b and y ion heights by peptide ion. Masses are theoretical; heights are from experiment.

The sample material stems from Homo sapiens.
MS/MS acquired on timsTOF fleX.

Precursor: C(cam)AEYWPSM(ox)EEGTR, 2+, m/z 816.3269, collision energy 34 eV
• 333.188|44 y3
• 361.118|71 b3
• 462.231|50 y4
• 524.181|81 b4
• 591.273|45 y5
• 710.260|100 b5
• 738.309|16 y6
• 807.313|83 b6
• 825.341|27 y7
• 922.393|71 y8
• 1108.473|45 y9
• 1271.536|35 y10
• 1299.466|52 b10
• 1457.535|41 b12

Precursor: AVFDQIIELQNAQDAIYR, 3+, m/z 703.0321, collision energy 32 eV
• 338.182|22 y2
• 383.198|74 y6^2
• 433.208|35 b4
• 451.266|53 y3
• 522.303|100 y4
• 561.267|44 b5
• 596.309|47 y10^2
• 637.330|62 y5
• 660.831|36 y11^2
• 674.351|62 b6
• 765.389|81 y6
• 773.915|62 y13^2
• 787.435|6 b7
• 836.426|61 y7
• 895.458|32 y15^2
• 916.477|31 b8
• 950.469|43 y8
• 968.992|45 y16^2
• 1029.562|24 b9
• 1078.528|31 y9
• 1191.612|25 y10
• 1271.663|34 b11
• 1320.654|18 y11
• 1433.738|27 y12

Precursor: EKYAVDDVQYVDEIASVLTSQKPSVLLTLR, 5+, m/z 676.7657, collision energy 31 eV
• 288.203|51 y2
• 389.251|39 y3
• 421.208|20 b3
• 502.335|35 y4
• 513.837|51 y9^2
• 524.751|39 b9^2
• 591.314|31 b5
• 615.419|65 y5
• 621.382|81 y11^2
• 671.906|78 y12^2
• 706.341|28 b6
• 713.330|77 b12^2
• 728.448|24 y13^2
• 777.852|6 b13^2
• 777.983|58 y14^2
• 801.519|15 y7
• 821.368|14 b7
• 821.499|100 y15^2
• 834.394|30 b14^2
• 857.017|34 y16^2
• 898.572|60 y8
• 913.559|97 y17^2
• 920.436|37 b8
• 978.080|49 y18^2
• 1035.594|76 y19^2
• 1048.495|49 b9
• 1085.128|21 y20^2
• 1113.544|19 b20^2
• 1211.558|16 b10
• 1310.626|23 b11

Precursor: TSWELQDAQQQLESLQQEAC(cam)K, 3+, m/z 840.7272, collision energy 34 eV
• 307.143|32 y2
• 375.166|25 b3
• 378.181|39 y3
• 382.174|22 y6^2
• 438.716|34 y7^2
• 482.232|22 y8^2
• 504.209|25 b4
• 507.223|25 y4
• 546.753|38 y9^2
• 603.295|42 y10^2
• 617.293|22 b5
• 635.282|34 y5
• 667.324|25 y11^2
• 731.354|30 y12^2
• 745.352|39 b6
• 763.340|100 y6
• 795.383|29 y13^2
• 830.902|36 y14^2
• 860.378|23 b7
• 876.424|4 y7
• 888.415|25 y15^2
• 931.416|23 b8
• 952.444|22 y16^2
• 963.456|30 y8
• 1008.986|28 y17^2
• 1059.474|21 b9
• 1073.508|24 y18^2
• 1092.499|29 y9
• 1166.547|18 y19^2
• 1187.533|18 b10
• 1205.583|12 y10
• 1315.591|21 b11
• 1333.642|35 y11
• 1428.675|22 b12
• 1557.718|18 b13